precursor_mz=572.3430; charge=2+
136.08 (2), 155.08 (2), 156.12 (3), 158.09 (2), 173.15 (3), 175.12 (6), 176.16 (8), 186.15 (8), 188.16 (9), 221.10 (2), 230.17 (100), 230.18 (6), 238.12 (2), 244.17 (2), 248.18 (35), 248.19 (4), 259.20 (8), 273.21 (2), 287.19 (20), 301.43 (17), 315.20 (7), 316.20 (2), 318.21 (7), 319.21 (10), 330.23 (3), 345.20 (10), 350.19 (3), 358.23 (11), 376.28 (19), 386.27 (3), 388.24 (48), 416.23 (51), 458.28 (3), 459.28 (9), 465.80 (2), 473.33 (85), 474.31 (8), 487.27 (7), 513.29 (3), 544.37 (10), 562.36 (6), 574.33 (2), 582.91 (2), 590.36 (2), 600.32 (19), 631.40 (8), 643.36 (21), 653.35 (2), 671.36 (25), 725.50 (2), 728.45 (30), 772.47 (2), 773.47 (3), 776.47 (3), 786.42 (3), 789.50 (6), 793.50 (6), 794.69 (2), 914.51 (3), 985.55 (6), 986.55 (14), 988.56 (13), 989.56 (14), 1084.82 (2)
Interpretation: [TMT6plex]-GEPSAPK[TMT6plex]
Confidence in the match: 99%
Lower-ranked matches: none in contention
Mods: a TMT 6/10/11-plex tag on the N-terminus and a TMT 6/10/11-plex tag on K7 | Chemical formula: C45[13C]8H88N10[15N]2O15 | Matched intensity: 61% | Backbone bonds with an ion: 6 of 6 | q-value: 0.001 | From protein: Neural cell adhesion molecule 1 (Ncam1, A0A0A6YY91) | Position in protein: 574-580 | Observed mass: 1142.671 Da | Residues the ladder does not order: none
Explained peaks:
230.17: whole tag
259.20: a_1
287.19: b_1
316.20: y_4 2+
376.28: y_1
388.24: a_2
416.23: b_2
473.33: y_2
513.29: b_3
544.37: y_3
600.32: b_4
631.40: y_4
643.36: a_5
653.35: b_5-H2O
671.36: b_5
728.45: y_5

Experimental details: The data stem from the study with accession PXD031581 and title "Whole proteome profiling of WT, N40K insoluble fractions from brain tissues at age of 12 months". Sample: Mus musculus. Sample conditions: run type: fraction series; material: hippocampus; time: 12 months of age; extract: RIPA-insoluble fraction (8 M urea, 2% SDS); tmt mix: wild type and N40K transgenic; fraction: 32. Proteolysis: trypsin. Spectra were recorded on Q Exactive HF using HCD fragmentation.